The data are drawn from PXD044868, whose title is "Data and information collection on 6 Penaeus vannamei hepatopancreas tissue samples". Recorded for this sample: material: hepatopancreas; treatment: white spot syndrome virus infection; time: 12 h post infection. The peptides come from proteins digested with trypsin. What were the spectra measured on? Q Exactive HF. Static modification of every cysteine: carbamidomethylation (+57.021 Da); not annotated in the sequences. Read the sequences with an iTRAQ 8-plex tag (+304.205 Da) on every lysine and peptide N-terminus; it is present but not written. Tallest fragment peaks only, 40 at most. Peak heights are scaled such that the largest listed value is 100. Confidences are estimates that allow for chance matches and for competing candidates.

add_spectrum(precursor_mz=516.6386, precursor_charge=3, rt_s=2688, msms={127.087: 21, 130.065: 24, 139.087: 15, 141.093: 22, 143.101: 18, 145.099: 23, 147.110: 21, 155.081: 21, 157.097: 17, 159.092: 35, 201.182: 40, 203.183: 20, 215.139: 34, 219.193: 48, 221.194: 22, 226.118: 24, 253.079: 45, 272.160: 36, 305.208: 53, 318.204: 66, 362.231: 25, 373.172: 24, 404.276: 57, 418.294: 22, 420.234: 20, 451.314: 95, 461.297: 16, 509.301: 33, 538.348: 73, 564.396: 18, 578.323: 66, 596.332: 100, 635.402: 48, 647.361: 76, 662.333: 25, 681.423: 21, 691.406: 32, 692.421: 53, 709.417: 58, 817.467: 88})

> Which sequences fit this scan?
GFSIFGPSK
How sure: 99%
Also possible: -

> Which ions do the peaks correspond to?
mz,ion
451.314,y1 +K
538.348,y2 +S
635.402,y3 +P
318.204,y3 2+
692.421,y4 +G
362.231,b1 +G
509.301,b2 +F
596.332,b3 +S
709.417,b4 +I
578.323,b3-H2O
691.406,b4-H2O
681.423,a4
127.087,GP-CO internal
155.081,GP internal

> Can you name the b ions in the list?
b1, b2, b3 and b4.

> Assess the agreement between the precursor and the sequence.
The expected m/z is 516.6396, making the error -1.9 ppm.